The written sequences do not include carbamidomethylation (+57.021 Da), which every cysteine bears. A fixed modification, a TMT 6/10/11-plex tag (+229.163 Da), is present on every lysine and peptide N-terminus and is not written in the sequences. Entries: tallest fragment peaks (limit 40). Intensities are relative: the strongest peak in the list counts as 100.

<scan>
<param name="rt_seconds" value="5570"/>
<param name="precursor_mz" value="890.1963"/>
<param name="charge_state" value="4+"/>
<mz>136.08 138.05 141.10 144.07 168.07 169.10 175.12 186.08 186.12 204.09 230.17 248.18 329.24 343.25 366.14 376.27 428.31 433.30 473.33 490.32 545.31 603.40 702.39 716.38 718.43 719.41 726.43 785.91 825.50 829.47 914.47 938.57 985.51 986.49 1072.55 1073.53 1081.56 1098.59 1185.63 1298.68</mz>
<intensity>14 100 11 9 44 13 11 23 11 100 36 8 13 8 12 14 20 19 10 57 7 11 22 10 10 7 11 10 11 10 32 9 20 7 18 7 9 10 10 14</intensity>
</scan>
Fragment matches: none made
Potential peptides: unassigned

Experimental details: Species sampled: Equus caballus. Proteolysis: trypsin. Analysis was carried out on Q Exactive Plus.